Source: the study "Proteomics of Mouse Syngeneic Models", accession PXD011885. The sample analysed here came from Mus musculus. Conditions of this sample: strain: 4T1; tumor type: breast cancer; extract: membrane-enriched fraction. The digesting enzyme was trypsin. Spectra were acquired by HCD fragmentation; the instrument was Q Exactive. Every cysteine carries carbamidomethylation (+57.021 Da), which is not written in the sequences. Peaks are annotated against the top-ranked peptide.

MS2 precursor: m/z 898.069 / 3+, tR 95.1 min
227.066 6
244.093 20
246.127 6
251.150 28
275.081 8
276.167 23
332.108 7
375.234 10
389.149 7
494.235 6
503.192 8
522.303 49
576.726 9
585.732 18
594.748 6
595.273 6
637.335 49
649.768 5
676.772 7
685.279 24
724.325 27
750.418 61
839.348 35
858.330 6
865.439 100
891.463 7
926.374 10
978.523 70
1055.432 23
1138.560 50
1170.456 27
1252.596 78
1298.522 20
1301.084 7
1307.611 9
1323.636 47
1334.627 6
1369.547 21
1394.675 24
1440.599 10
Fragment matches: y(2) +TR = 276.167, y(3) +V = 375.234, y(4) +F = 522.303, y(5) +D = 637.335, y(6) +L = 750.418, y(7) +D = 865.439, y(8) +L = 978.523, y(9) +C = 1138.560, y(10) +N = 1252.596, y(11) +A = 1323.636, y(12) +A = 1394.675, b(2) +LH = 251.150, b(5) +GAD = 494.235, b(6) +T = 595.273, b(7) +E = 724.325, b(8) +D = 839.348, b(9) +S = 926.374, b(10) +E = 1055.432, b(11) +D = 1170.456, b(11)^2 = 585.732, b(12) +Q = 1298.522, b(12)^2 = 649.768, b(13) +A = 1369.547, b(13)^2 = 685.279, b(14) +A = 1440.599, b(11)-18^2 = 576.726, b(13)-17^2 = 676.772, int(DQ) = 244.093, int(NC) = 275.081, int(EDS) = 332.108, int(CLD) = 389.149, int(NCLD) = 503.192
Match: LHGADTEDSEDQAANCLDLDFVTR (confidence 0.99)
Modified residues: only the fixed ones
Molecular formula: C110H170N32O45S
Theoretical neutral mass: 2691.1719 Da
Intensity explained: 94%
Protein's organism: Mus musculus